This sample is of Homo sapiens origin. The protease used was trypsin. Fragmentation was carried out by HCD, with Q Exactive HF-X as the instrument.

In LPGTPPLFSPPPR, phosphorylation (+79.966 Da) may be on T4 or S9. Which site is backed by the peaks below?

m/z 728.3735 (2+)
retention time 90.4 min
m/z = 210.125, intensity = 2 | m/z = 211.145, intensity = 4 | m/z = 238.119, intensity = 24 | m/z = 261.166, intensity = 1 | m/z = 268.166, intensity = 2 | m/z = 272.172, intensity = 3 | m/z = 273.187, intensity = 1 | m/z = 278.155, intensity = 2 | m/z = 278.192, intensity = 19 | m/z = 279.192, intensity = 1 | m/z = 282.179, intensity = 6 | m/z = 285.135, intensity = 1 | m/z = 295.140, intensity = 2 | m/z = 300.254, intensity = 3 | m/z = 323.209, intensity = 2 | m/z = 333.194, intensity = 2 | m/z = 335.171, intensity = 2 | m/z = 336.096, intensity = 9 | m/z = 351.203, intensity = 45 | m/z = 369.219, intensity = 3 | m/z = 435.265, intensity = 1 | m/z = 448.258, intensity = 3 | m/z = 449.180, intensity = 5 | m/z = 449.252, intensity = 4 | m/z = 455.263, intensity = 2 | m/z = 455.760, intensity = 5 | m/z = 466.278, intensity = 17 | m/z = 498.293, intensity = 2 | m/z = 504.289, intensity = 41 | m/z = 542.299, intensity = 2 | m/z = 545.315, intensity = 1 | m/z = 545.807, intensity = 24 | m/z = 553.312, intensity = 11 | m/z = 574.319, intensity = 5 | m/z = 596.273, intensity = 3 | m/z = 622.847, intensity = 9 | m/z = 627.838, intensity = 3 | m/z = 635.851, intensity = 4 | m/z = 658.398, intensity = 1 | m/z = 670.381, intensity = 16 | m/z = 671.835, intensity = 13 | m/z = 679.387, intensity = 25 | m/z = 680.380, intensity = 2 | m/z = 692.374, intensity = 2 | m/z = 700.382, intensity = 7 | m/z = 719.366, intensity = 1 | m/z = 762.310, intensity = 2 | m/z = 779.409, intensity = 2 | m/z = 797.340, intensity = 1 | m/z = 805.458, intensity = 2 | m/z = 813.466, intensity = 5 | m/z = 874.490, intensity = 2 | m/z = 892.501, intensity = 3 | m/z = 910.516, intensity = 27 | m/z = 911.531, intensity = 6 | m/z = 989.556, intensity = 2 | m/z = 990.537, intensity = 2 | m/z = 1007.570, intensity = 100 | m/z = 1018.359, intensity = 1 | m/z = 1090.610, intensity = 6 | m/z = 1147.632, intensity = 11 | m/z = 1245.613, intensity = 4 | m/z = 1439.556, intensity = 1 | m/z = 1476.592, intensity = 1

The site that agrees with y9 2+ at 504.289, y8 at 910.516 and y9 at 1007.570 is T4 and not S9. Site assignment: T4 (LPGT(+79.97)PPLFSPPPR).

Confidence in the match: 0.99
Fragment assignments:
b2 211.145
b3 268.166
y2 272.172
PGT(+79.97) internal 336.096
b4-H3PO4 351.203
y3 369.219
b5-H3PO4 448.258
b4 449.180
y4-NH3 449.252
y8 2+ 455.760
y4 466.278
y9 2+ 504.289
PPLFS internal 542.299
b6-H3PO4 545.315
y10-H3PO4 2+ 545.807
y5 553.312
y11-H3PO4 2+ 574.319
y12-H3PO4 2+ 622.847
b7-H3PO4 658.398
y12 2+ 671.835
prec-H3PO4 2+ 679.387
y6 700.382
prec-H2O 2+ 719.366
b8-H3PO4 805.458
y7 813.466
b9-H3PO4 892.501
y8 910.516
b10-H3PO4 989.556
y9-NH3 990.537
y9 1007.570
y10-H3PO4 1090.610
y11-H3PO4 1147.632
y11 1245.613